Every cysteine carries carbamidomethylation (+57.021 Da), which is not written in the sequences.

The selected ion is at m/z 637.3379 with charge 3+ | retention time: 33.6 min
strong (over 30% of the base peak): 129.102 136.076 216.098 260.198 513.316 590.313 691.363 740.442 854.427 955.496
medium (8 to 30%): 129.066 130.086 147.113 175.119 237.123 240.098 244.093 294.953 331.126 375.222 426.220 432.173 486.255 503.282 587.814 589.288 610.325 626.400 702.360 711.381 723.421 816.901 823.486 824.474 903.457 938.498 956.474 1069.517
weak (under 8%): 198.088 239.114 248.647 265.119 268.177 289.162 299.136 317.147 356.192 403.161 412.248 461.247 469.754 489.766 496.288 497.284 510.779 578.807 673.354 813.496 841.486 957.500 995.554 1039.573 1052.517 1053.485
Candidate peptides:
1. KRLDINTNTYTSQDLK 0.99
Mods: none; Elemental formula: C81H136N24O29; Matched intensity: 72%; Bonds covered: 11 of 15
Peak assignments: 129.102 (y1-H2O); 130.086 (y1-NH3); 136.076 (Imm-Y); 147.113 (y1); 198.088 (internal NT-H2O); 216.098 (internal NT); 237.123 (internal TY-CO); 244.093 (internal QD); 248.647 (b4-NH3(2+)); 260.198 (y2); 265.119 (internal TY); 268.177 (b2-NH3); 299.136 (internal TNT-H2O); 317.147 (internal TNT); 331.126 (internal SQD); 375.222 (y3); 432.173 (internal TSQD); 469.754 (b8-NH3(2+)); 486.255 (y4-NH3); 496.288 (b4-NH3); 503.282 (y4); 513.316 (b4); 590.313 (y5); 610.325 (b10(2+)); 626.400 (b5); 673.354 (y6-H2O); 691.363 (y6); 723.421 (b6-NH3); 740.442 (b6); 813.496 (a7); 816.901 (b14-H2O(2+)); 823.486 (b7-H2O); 841.486 (b7); 854.427 (y7); 938.498 (b8-NH3); 1069.517 (y9)

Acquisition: The biological material was derived from Homo sapiens. The spectra were recorded with HCD fragmentation.